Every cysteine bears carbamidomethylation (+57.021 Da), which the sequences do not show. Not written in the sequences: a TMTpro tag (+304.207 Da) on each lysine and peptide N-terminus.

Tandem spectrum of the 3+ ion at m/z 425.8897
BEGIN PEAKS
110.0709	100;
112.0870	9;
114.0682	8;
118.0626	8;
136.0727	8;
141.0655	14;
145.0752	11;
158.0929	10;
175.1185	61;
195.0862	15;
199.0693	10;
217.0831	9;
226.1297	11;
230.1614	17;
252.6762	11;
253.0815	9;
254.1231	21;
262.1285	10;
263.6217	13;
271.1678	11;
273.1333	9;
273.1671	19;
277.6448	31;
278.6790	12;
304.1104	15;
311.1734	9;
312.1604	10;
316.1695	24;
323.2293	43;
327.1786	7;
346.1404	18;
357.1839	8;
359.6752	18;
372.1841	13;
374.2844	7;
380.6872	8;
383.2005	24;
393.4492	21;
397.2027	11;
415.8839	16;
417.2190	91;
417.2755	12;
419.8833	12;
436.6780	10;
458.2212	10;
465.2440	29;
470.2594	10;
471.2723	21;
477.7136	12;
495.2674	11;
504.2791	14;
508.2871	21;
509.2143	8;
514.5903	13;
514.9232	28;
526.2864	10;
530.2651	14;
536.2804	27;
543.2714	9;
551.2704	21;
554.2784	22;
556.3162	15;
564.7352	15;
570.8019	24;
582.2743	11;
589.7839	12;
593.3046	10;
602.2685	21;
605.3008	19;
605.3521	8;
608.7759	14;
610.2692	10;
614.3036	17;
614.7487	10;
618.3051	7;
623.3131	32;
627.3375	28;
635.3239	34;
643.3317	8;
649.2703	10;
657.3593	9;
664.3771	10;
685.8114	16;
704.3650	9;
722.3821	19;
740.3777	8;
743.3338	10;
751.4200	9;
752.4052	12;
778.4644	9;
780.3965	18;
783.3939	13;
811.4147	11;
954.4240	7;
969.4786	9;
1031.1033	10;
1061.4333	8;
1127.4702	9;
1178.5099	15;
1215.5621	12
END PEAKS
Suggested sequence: CASVHGANR
Assignment confidence: 0.99
Mods: only the fixed ones
Elemental formula: C45[13C]7H87N17[15N]2O16S
Calculated mass: 1274.6474 Da
Error: -0.1 ppm
Explained intensity: 35%
Source protein: Succinate dehydrogenase [ubiquinone] flavoprotein subunit, mitochondrial (SDHA, P31040)
Location: 443-451
Organism: Homo sapiens
Peptide ends: one end was not made by the enzyme
Order taken from the database: G6-N8
Ion assignments:
175.1185	y1
417.2190	y4
554.2784	y5
277.6448	y5++
327.1786	y6++
740.3777	y7
811.4147	y8
465.2440	b1
536.2804	b2
623.3131	b3
722.3821	b4
551.2704	b8++
158.0929	y1-NH3
397.2027	y8-H2O++
605.3008	b3-H2O
704.3650	b4-H2O
969.4786	b7-H2O
508.2871	a2
419.8833	precursor-H2O+++
110.0709	immonium H
112.0870	immonium R-NH3

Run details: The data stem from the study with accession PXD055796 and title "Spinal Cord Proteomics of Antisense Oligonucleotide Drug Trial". Source species: Homo sapiens. Sample details: run type: fraction series; material: spinal cord tissue; extract: high-pH reversed-phase peptide fraction; fraction: 60. The protease used was trypsin. These are HCD spectra acquired on Orbitrap Astral.